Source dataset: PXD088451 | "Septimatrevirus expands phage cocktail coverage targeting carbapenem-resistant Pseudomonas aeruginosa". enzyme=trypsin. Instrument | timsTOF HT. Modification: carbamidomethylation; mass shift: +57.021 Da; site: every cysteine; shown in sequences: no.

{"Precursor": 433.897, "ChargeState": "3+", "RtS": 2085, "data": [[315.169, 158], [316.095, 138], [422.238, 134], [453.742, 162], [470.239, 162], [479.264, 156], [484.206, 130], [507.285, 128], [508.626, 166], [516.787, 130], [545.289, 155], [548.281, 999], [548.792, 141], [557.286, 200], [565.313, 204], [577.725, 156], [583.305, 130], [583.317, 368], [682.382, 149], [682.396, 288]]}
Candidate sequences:
1. SVQM[+15.9949]GVVLHEGK	90%
Theoretical neutral mass: 1298.6653 Da
Bond coverage: 5 of 11
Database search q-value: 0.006
Precursor neutral mass: 1298.669 Da
Order taken from the database: S1-V2, M4-V6, H9-K12
Marked peaks: b(3) = 315.169; y(4) = 470.239; y(10)-18^2 = 548.281; y(10)^2 = 557.286; y(5)-18 = 565.313; y(5) = 583.317; y(6) = 682.382